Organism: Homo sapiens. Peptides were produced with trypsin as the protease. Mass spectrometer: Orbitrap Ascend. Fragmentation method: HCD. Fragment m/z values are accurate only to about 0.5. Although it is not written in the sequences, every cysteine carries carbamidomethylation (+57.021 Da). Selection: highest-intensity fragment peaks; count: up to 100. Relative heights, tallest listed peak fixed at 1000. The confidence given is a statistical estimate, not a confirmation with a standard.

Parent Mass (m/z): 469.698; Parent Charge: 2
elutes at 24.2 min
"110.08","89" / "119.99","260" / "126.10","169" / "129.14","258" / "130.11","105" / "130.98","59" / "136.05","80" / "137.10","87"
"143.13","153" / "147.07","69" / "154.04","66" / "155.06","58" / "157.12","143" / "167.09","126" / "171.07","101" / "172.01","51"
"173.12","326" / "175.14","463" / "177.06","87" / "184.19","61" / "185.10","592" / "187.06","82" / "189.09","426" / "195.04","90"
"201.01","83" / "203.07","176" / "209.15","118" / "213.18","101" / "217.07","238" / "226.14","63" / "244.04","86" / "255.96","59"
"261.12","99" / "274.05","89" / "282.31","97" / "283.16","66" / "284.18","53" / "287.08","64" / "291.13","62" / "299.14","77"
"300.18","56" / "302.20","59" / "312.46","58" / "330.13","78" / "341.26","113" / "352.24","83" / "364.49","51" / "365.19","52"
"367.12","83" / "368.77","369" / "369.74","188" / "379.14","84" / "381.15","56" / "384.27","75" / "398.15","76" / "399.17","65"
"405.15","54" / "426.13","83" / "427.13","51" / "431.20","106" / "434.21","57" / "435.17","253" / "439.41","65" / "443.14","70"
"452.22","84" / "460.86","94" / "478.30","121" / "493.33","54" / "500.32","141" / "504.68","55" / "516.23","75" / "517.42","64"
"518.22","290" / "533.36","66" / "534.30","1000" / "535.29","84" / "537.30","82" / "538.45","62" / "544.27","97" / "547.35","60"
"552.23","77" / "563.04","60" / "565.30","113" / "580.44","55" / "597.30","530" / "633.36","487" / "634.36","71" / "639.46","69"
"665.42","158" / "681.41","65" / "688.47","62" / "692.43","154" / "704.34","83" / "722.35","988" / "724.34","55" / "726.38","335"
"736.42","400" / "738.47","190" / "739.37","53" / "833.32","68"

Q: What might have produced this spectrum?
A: SEGFSMDR(+10.01) (confidence 99%)

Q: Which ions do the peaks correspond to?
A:
185.10 y1
300.18 y2
431.20 y3
518.22 y4
665.42 y5
722.35 y6
426.13 y7++
217.07 b2
274.05 b3
167.09 y1-H2O
704.34 y6-H2O
833.32 y7-H2O
189.09 a2
460.86 p-H2O++
119.99 Imm-F

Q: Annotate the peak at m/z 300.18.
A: It is y2 at m/z 300.18: the last 2 residues (DR), charge 1+.

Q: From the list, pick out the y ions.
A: y1, y2, y3, y4, y5, y6 and y7.

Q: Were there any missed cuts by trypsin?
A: No site was missed.